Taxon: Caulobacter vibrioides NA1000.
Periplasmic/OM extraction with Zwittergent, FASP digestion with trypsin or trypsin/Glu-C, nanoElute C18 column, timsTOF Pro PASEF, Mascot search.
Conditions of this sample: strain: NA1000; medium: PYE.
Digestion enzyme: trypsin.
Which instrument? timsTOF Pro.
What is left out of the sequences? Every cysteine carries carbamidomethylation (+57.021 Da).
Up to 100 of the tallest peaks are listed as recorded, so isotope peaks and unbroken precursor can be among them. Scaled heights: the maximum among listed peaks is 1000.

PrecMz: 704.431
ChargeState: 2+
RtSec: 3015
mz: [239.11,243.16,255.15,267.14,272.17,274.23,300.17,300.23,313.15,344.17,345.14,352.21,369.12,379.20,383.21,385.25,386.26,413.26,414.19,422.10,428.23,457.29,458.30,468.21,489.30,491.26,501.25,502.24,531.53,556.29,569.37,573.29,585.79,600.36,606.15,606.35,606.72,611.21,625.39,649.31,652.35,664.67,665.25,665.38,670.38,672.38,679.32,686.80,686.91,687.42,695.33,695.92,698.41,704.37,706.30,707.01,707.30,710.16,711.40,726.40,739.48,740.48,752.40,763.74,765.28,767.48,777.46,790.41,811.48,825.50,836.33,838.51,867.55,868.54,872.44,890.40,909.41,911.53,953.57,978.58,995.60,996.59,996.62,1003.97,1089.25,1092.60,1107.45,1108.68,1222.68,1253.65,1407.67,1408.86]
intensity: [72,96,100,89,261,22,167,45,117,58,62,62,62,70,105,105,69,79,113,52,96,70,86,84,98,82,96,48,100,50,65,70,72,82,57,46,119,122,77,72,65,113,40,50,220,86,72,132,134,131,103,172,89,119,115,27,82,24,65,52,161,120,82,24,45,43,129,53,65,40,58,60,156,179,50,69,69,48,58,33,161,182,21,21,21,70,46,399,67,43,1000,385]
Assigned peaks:
y2-17: 255.15
y2: 272.17
b2: 300.17
y3: 385.25
b3: 413.26
y5: 569.37
b5-17: 652.35
parent-17(2+): 695.92
b6: 726.40
y7: 739.48
y7 M+1: 740.48
y8: 867.55
y9-17: 978.58
y9: 995.60
y10: 1108.68
Putative peptide: WIIQQGIIAIPR
Certainty: confident, 99%
Alternative assignments: -
Mods: none; Molecular formula: C67H110N18O15; Explained intensity: 23%; Observed mass: 1406.847 Da; Order not shown by the fragments: W1-I2, I8-A9, P11-R12